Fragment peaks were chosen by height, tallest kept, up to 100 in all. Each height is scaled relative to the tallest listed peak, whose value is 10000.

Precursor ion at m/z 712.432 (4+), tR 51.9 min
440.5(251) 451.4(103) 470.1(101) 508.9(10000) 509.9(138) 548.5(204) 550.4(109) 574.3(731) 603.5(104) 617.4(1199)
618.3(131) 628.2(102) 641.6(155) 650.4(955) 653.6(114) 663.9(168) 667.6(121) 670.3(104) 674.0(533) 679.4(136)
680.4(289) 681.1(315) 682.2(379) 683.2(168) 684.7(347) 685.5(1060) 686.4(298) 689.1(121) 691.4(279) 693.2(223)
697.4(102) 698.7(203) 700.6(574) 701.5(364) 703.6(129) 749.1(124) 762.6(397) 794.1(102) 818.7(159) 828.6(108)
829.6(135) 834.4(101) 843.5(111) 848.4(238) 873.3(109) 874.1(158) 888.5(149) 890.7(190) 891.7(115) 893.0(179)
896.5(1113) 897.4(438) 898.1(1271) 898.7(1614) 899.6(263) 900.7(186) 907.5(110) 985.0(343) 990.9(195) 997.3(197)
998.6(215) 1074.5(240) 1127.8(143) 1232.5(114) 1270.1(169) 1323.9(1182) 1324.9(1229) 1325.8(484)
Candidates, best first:
* [TMTpro]-AAK[TMTpro]PK[TMTpro]DPVEVAQPSEVLR, 0.99
Modifications: a TMTpro tag on the N-terminus, a TMTpro tag on K3 and a TMTpro tag on K5
Calculated monoisotopic mass: 2845.6847 Da
Bond coverage: 5 of 17
From protein: ETS-related transcription factor Elf-1 (ELF1, P32519)
Neutral mass: 2845.699 Da
Stretches of unproven order: A1-K3, P4-D6, P7-E9, A11-Q12, P13-R18
Annotation: 508.9 [b6 3+], 1324.9 [y12 iso1], 617.4 [b9 3+], 1323.9 [y12], 650.4 [b10 3+], 700.6 [y6], 762.6 [b6 2+], 985.0 [y15 2+], 440.5 [b3 2+], 1074.5 [b12 2+], 998.6 [y9]

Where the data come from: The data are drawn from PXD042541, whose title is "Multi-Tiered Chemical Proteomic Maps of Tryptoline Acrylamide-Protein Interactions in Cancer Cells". Species sampled: Homo sapiens. Sample details: strain: Ramos; material: cells. The digesting enzyme was trypsin. The data were collected using CID fragmentation. Fragment tolerance: 0.5 m/z.